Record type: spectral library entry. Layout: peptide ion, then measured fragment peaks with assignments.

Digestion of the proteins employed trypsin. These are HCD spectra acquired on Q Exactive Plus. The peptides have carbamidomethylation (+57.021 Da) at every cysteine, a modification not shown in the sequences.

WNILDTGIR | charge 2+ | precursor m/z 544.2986
76.890(1)
84.045(7)
84.081(10)
84.614(1)
86.097(100) [immonium L/I]
86.102(2)
87.055(2) [immonium N]
92.859(7)
95.674(1)
98.884(1)
101.071(3)
102.055(3)
110.071(10)
112.087(2) [immonium R-NH3]
113.224(1)
115.087(2)
116.071(2)
120.081(18)
129.102(15)
130.065(18)
132.081(17)
136.075(6)
143.118(8) [int GI-CO]
147.113(2)
158.092(8) [y(1)-NH3]
159.091(85) [immonium W]
166.088(1)
169.133(2)
170.060(36)
171.112(3) [int GI]
175.119(22) [y(1)]
187.086(9)
187.144(3)
198.127(6)
200.139(3) [int NI-CO]
201.102(3)
214.097(18)
217.135(2)
228.134(2) [int NI]
239.081(3)
271.177(2) [y(2)-NH3]
275.968(2)
284.102(27) [b(2)-NH3]
301.129(20) [b(2)]
328.197(2) [y(3)-NH3]
345.223(6) [y(3)]
352.166(4)
369.189(6)
414.214(2) [b(3)]
446.272(24) [y(4)]
561.297(13) [y(5)]
674.381(13) [y(6)]
787.458(10) [y(7)]
879.369(2)
901.499(7) [y(8)]
901.665(1)
Assignment confidence: 0.99

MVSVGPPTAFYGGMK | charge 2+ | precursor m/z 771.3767
107.967(6)
110.071(26)
119.050(3)
120.081(29) [immonium F]
126.055(4)
127.087(30) [int GP-CO]
129.102(38) [y(1)-H2O]
130.086(12) [y(1)-NH3]
136.076(20) [immonium Y]
141.102(5)
147.112(13) [y(1)]
155.081(18) [int GP]
155.117(4)
158.100(33)
158.530(3)
159.091(5)
159.113(29) [int VS-CO]
169.097(12) [int VS-H2O]
169.133(4)
175.119(12)
176.649(3)
181.096(5)
183.149(5)
187.108(20) [int VS]
187.143(13)
197.091(3)
197.128(4)
200.103(3)
203.102(4)
203.121(100) [a(2)]
225.041(4)
225.121(3)
226.119(4) [int SVG-H2O]
231.116(45) [b(2)]
244.129(12) [int SVG]
252.134(5) [int GPP]
255.585(3)
268.166(4)
278.152(5) [y(2)]
299.169(4)
299.240(3)
300.137(46) [b(3)-H2O]
318.146(30) [b(3)]
342.186(4)
367.197(4) [int PPTA]
371.206(5)
392.196(16) [y(4)]
424.220(3)
534.758(6) [y(10)++]
555.256(17) [y(5)]
664.430(3)
702.329(6) [y(6)]
773.360(13) [y(7)]
971.459(20) [y(9)]
1068.506(22) [y(10)]
1125.535(27) [y(11)]
Assignment confidence: 0.99

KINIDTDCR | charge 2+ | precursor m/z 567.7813
84.045(14)
84.081(100) [immonium K-NH3]
86.097(18) [immonium L/I]
88.040(2) [immonium D]
101.071(4)
101.108(10) [a(1)]
110.071(4)
112.087(4) [immonium R-NH3]
115.087(3)
116.071(3)
120.081(25)
127.087(5)
129.066(3)
129.102(85)
130.086(2)
133.043(2) [immonium C(cam)]
136.076(44)
141.102(9)
142.098(3)
145.097(2)
147.112(2)
155.081(8)
158.092(6) [y(1)-NH3]
169.097(7)
173.092(2)
175.119(21) [y(1)]
186.088(2)
191.118(10)
193.097(44)
197.165(14)
198.123(2)
200.139(5)
214.191(3) [a(2)]
219.113(11)
221.092(9)
224.176(4) [b(2)-H2O]
225.159(2) [b(2)-NH3]
226.118(2)
228.134(6)
240.134(2)
242.185(3) [b(2)]
257.160(3)
265.118(2)
272.172(2)
274.187(48)
311.208(3)
318.121(4) [y(2)-NH3]
335.149(41) [y(2)]
339.200(4) [b(3)-NH3]
356.229(2) [b(3)]
384.224(3)
389.215(3)
400.231(3)
441.320(2)
515.252(2)
551.224(8) [y(4)]
623.315(4)
666.250(7) [y(5)]
706.351(5)
779.332(3) [y(6)]
807.397(3)
876.349(3) [y(7)-NH3]
893.378(17) [y(7)]
1006.461(6) [y(8)]
Assignment confidence: 0.99

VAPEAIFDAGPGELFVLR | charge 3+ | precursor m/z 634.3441
133.086(7)
136.075(20)
143.118(24) [a(2)]
147.113(12)
155.081(36) [int GP]
157.133(6) [int AI-CO]
158.092(6) [y(1)-NH3]
159.077(5) [int DA-CO]
159.092(28)
159.113(20)
169.097(6) [int AP]
169.133(13)
170.060(6)
171.112(22) [b(2)]
173.092(6) [int EA-CO]
173.128(14)
175.119(63) [y(1)]
183.149(11)
185.128(6) [int AI]
185.165(13) [int VL-CO]
187.071(12) [int DA]
187.107(6)
187.144(5)
197.128(6)
199.107(25) [int PE-CO]
201.087(5) [int EA]
201.123(20)
211.144(6)
212.102(11) [int GPG]
213.160(6) [int VL]
215.139(12) [int EL-CO]
227.102(59) [int PE]
233.164(12) [int IF-CO]
243.134(5) [int EL]
244.092(5) [int DAG]
244.128(6)
261.160(13) [int IF]
263.103(19) [int FD]
271.177(7) [y(2)-NH3]
284.124(41) [int PGE]
288.203(20) [y(2)]
298.139(100) [int APE]
298.170(6)
322.150(19)
369.176(6) [int APEA]
383.228(18)
387.270(22) [y(3)]
397.208(15) [b(4)]
411.224(31) [int PEAI]
435.235(14)
465.774(25) [y(8)++]
468.246(14) [b(5)]
534.339(59) [y(4)]
581.329(7) [b(6)]
647.421(56) [y(5)]
673.315(27) [int PEAIFD]
776.465(22) [y(6)]
833.488(60) [y(7)]
930.541(45) [y(8)]
987.567(22) [y(9)]
988.553(12)
1058.609(7)
1320.690(11) [y(12)]
1591.591(6)
Assignment confidence: 0.99